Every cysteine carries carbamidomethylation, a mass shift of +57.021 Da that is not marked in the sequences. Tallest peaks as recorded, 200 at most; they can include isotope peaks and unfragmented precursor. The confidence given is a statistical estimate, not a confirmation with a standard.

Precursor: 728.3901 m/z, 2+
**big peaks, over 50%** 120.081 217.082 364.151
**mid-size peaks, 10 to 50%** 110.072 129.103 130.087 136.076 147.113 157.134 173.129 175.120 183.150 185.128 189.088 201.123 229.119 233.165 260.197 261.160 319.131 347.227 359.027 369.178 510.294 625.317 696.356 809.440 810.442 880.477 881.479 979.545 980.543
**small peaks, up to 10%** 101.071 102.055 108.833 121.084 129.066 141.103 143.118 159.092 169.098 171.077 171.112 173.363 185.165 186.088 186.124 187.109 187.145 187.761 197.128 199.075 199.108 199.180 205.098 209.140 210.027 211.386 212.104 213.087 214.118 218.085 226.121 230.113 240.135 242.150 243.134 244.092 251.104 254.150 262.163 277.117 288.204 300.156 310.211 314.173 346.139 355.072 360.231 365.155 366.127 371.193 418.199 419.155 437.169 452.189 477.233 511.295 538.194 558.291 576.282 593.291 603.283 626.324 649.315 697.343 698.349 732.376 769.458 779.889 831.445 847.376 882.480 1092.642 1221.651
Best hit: SEFLVALADYSIK (confident, 99%)
Modifications: none | Elemental formula: C68H106N14O21 | Monoisotopic mass: 1454.7657 Da | Mass error: -0.0 ppm | Neutral mass: 1454.766 Da | Residues whose order the peaks leave open: S1-E2
Assigned peaks: 217.082 = b2; 120.081 = F immonium; 364.151 = b3; 880.477 = y8; 129.103 = y1-H2O; 136.076 = Y immonium; 261.160 = internal-FL; 979.545 = y9; 233.165 = internal-FL-CO; 510.294 = y4; 147.113 = y1; 881.479 = y8 iso1; 347.227 = y3; 809.440 = y7; 189.088 = a2; 201.123 = internal-SI; 696.356 = y6; 185.128 = internal-AL; 810.442 = y7 iso1; 980.543 = y9 iso1; 625.317 = y5; 130.087 = y1-NH3; 157.134 = internal-AL-CO; 260.197 = y2; 173.129 = internal-SI-CO; 477.233 = b4; 365.155 = b3 iso1; 346.139 = b3-H2O; 218.085 = b2 iso1; 102.055 = E immonium; 1092.642 = y10; 626.324 = y5 iso1; 437.169 = internal-ADYS; 371.193 = internal-ALAD; 277.117 = internal-EF; 300.156 = internal-LAD; 143.118 = internal-VA-CO; 121.084 = F immonium iso1; 360.231 = internal-FLV; 558.291 = b5-H2O; 511.295 = y4 iso1; 882.480 = y8 iso2; 171.112 = internal-VA; 199.075 = b2-H2O; 262.163 = internal-FL iso1; 366.127 = internal-DYS; 251.104 = internal-YS

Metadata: The sample analysed here came from Homo sapiens. The study identifies the protein content of purified human centrosomes. Two independently prepared centrosome fractions were analysed by nanoLC-MS/MS and their protein contents compared. Sample details: material: purified centrosomes; extract: centrosome fraction; method: nanoLC-MS/MS, Q Exactive. Proteins were subjected to digestion with trypsin. These are HCD spectra.